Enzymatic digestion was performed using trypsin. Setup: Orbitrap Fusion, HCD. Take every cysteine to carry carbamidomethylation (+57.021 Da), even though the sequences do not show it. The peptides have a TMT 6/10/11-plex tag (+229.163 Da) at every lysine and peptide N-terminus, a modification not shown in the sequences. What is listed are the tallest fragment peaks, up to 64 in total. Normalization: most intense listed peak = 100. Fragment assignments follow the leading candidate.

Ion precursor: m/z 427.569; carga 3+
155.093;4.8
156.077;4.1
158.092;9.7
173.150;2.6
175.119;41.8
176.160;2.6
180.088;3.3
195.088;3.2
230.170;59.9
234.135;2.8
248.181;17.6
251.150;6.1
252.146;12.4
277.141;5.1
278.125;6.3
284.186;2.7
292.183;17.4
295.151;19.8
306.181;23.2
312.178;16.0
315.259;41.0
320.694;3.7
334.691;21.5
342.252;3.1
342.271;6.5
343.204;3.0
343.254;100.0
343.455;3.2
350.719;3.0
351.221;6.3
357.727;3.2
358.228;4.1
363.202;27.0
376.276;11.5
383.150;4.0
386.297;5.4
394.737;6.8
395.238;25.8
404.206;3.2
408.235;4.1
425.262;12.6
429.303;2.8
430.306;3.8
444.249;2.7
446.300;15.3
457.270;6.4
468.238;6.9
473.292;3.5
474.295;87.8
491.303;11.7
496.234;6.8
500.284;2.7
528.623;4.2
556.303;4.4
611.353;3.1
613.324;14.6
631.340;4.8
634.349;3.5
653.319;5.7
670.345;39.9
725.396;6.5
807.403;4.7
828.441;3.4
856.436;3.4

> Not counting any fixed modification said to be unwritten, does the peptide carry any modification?
Nope.

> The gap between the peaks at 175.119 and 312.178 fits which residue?
Peak-to-peak difference 137.059; matches histidine (H), residue mass 137.059.

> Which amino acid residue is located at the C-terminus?
Residue: arginine (R).

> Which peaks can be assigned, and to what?
175.119 = y1, 312.178 = y2, 425.262 = y3, 556.303 = y4, 613.324 = y5, 670.345 = y6, 807.403 = y7, 404.206 = y7++, 343.254 = b1, 474.295 = b2, 611.353 = b3, 306.181 = b3++, 334.691 = b4++, 725.396 = b5, 363.202 = b5++, 856.436 = b6, 158.092 = y1-NH3, 295.151 = y2-NH3, 408.235 = y3-NH3, 653.319 = y6-NH3, 315.259 = a1, 446.300 = a2, 828.441 = a6, 195.088 = int. HG, 251.150 = int. IH, 383.150 = int. MHGG, 230.170 = intact tag

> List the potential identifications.
1. IMHGGMIHR	high, 99%

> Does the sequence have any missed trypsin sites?
None were missed.